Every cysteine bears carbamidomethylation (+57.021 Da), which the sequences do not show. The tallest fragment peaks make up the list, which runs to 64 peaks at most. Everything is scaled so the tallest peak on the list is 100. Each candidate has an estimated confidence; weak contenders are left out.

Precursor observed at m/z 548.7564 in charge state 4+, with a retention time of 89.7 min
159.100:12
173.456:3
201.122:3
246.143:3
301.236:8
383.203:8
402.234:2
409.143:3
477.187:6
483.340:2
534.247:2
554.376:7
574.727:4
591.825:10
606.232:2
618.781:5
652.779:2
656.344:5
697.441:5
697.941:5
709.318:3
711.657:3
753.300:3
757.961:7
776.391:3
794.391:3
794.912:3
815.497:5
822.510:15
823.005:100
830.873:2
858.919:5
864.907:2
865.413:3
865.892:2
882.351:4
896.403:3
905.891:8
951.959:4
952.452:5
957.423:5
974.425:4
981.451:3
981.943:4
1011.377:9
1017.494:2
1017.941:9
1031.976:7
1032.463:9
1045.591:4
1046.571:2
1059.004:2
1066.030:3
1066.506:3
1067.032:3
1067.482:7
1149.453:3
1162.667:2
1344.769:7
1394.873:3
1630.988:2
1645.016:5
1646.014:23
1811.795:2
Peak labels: 477.187: z4; 606.232: z5 +E; 753.300: z6 +F; 882.351: z7 +E; 1011.377: z8 +E; 574.727: z9 2+ +H; 652.779: z10 2+ +R; 709.318: z11 2+ +L; 896.403: z14 2+ +M(ox)QV; 981.451: z16 2+ +LG; 402.234: c4; 776.391: c7 +M(ox)QV; 1045.591: c9 +LR; 591.825: c10 2+ +H; 656.344: c11 2+ +E; 794.391: c13 2+ +EF; 858.919: c14 2+ +E; 951.959: c16 2+ +EG; 1031.976: c17 2+ +C; 1149.453: z9+H
Possible identities:
* DVLGM(ox)QVLRHEEFEEGCK	very strong, 99%
PTMs: oxidation on M5 | Molecular formula: C92H146N26O32S2 | Theoretical neutral mass: 2191.0038 Da | Precursor error: -3.3 ppm | Protein: Glyoxalase domain-containing protein 4 (Glod4, Q9CPV4) | Residues: 25-42

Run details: Source organism: Mus musculus. The enzyme used for digestion was trypsin. Acquired on LTQ Orbitrap Elite with ETD.